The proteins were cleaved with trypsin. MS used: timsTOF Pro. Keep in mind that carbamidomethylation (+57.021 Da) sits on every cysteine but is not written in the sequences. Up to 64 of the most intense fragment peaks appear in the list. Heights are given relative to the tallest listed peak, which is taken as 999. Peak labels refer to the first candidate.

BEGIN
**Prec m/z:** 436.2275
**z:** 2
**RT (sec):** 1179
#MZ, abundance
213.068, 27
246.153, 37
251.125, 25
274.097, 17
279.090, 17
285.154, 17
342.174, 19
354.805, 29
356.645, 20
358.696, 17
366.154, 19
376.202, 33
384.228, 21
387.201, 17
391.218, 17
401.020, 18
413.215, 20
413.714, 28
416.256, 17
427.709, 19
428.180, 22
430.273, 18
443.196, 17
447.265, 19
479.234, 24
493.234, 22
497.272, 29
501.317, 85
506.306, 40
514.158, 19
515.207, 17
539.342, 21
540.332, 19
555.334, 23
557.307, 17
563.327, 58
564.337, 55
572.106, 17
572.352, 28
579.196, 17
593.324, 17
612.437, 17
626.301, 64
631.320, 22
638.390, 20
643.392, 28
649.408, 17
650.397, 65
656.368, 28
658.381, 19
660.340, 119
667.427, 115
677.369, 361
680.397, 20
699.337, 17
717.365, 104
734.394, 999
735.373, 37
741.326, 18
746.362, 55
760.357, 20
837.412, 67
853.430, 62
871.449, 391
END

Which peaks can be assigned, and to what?
y2 at 246.153; int NGI at 285.154; int GNGI at 342.174; b4 at 366.154; b5 at 479.234; y4 at 506.306; y5 at 563.327; b6 at 626.301; y6-17 at 660.340; y6 at 677.369; y7-17 at 717.365; y7 at 734.394; precursor at 871.449

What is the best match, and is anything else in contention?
{"HGNGIFAR": 0.99}

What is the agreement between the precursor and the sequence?
The theoretical value, m/z 436.2303, yields a relative error of -6.4 ppm.